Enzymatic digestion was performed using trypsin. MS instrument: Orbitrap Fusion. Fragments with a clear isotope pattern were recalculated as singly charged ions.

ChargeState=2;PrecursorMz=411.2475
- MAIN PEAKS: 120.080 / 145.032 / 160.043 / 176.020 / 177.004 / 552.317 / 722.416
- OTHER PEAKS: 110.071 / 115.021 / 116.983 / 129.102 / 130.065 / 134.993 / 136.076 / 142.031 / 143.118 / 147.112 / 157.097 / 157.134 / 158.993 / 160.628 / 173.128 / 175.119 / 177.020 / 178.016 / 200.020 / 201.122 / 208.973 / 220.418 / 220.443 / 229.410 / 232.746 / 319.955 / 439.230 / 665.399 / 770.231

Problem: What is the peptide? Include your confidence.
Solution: VGLLTYR
Conf.: 0.98

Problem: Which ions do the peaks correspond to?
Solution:
m/z 129.102: a2
m/z 136.076: immonium Y
m/z 157.097: b2
m/z 175.119: y1
m/z 439.230: y3
m/z 552.317: y4
m/z 665.399: y5
m/z 722.416: y6

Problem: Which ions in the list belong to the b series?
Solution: b2.

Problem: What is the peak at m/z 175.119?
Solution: At m/z 175.119 the ion is y1, which denotes the last residue (R), charge 1+.

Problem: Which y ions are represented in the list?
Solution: y1, y3, y4, y5 and y6.